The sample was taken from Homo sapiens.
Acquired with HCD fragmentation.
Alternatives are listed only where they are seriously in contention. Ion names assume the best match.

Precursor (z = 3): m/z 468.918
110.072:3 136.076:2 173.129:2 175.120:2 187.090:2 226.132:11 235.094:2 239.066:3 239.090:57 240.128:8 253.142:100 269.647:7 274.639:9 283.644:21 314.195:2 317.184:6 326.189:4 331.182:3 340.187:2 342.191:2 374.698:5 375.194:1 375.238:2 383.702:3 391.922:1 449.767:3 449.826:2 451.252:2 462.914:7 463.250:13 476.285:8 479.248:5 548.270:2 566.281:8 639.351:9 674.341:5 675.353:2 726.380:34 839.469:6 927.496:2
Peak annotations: y6 = 726.380; b5(2+) = 283.644; b5-H2O(2+) = 274.639; y5 = 639.351; y4 = 476.285; b4(2+) = 240.128; b5 = 566.281; precursor-H2O(3+) = 462.914; y7 = 839.469; b4 = 479.248; b7-H2O(2+) = 374.698; imm. H = 110.072; b7(2+) = 383.702; b6-H2O(2+) = 331.182; b5-H2O = 548.270; b3 = 342.191; y1 = 175.120; imm. Y = 136.076; b6(2+) = 340.187; y3 = 375.238; a4 = 451.252; a3 = 314.195; b7-NH3(2+) = 375.194
Best match: RGQHSISYTLSR
Match confidence: 0.99
Modifications: none | Intensity explained: 40% | Bond coverage: 8 of 11 | Protein match: E3 ubiquitin-protein ligase pellino homolog 3 (PELI3, Q8N2H9) | Residues: 123-134 | Observed mass: 1403.732 Da | Order not shown by the fragments: R1-Q3, L10-S11